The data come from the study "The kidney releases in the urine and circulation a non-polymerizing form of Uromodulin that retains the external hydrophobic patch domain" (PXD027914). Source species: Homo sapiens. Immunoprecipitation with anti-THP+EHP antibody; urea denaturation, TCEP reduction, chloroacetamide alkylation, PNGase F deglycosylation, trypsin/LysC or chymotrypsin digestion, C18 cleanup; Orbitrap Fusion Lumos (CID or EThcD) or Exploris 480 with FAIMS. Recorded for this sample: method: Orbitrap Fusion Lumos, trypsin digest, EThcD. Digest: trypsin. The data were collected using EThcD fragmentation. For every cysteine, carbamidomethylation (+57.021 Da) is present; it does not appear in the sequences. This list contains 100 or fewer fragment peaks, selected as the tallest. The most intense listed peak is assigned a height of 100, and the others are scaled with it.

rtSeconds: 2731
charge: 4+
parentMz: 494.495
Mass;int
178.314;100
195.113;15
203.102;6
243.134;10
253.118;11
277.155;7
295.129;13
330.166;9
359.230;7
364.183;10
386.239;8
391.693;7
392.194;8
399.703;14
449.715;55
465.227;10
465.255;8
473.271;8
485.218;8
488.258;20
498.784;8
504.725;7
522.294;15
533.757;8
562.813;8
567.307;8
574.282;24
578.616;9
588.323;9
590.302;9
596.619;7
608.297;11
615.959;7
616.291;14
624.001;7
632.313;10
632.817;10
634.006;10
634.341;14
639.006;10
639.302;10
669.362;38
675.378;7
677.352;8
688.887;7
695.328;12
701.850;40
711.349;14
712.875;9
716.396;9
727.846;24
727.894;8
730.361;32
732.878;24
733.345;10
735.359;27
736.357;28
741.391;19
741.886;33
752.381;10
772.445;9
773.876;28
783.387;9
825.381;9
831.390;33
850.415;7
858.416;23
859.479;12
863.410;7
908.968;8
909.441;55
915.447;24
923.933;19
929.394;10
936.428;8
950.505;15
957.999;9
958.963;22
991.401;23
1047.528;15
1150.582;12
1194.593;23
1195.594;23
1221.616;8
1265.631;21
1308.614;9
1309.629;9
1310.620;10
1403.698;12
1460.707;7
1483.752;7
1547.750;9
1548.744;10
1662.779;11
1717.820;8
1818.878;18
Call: LEVYFSPGHFAHGSDRR
Estimated confidence: secure
Modifications: none | Formula: C89H127N27O25 | Monoisotopic mass: 1973.9496 Da | Matched intensity: 35% | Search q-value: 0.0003 | From protein: Lysophospholipase D GDPD3 (GDPD3, Q7L5L3) | Position in protein: 115-131
Explained peaks: 243.134 (b2); 359.230 (c3); 364.183 (y6++); 391.693 (z7++); 399.703 (y7++); 465.227 (z8++); 522.294 (c4); 533.757 (z9++); 574.282 (z5); 590.302 (y5); 615.959 (z16+++); 616.291 (z16+++ iso1); 669.362 (c5); 701.850 (c12++); 711.349 (z6); 727.846 (z13++); 730.361 (c13++); 773.876 (c14++); 783.387 (z7+H); 831.390 (c15++); 909.441 (c16++); 1047.528 (c9); 1194.593 (c10); 1195.594 (c10 iso1); 1265.631 (c11); 1308.614 (z12+H); 1717.820 (z15+H)